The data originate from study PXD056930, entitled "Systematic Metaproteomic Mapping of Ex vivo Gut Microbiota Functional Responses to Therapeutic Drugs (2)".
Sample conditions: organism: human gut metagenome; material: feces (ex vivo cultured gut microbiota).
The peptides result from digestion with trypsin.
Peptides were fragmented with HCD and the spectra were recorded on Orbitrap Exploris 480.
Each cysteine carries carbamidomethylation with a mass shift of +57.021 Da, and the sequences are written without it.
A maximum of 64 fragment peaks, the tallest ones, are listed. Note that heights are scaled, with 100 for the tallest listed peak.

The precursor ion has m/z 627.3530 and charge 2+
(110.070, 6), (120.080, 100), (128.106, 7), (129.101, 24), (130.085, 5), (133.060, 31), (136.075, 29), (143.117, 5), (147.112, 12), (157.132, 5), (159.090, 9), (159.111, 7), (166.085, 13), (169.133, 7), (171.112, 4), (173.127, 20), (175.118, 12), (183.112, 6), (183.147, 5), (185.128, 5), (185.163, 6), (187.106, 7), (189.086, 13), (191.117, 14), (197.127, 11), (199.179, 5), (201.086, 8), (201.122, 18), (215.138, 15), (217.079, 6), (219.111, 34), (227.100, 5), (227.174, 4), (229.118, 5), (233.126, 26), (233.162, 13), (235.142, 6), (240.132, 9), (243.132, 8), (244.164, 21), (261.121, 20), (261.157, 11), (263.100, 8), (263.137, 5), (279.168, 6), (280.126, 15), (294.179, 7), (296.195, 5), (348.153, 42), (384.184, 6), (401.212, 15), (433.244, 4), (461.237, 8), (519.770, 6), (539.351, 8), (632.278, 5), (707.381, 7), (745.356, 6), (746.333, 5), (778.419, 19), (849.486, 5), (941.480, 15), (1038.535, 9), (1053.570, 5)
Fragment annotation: imm F at 120.080 | y1-H2O at 129.101 | y1-NH3 at 130.085 | imm Y at 136.075 | y1 at 147.112 | a2 at 173.127 | b2-H2O at 183.112 | b2 at 201.122 | b3-H2O at 240.132 | y2 at 244.164 | PVV internal at 296.195 | y5 at 539.351 | y7 at 849.486 | y9 at 1053.570
Ranked matches:
- VTGFFYPVVPK, probability 0.80
- anything else, probability 0.20
Precursor neutral mass: 1252.691 Da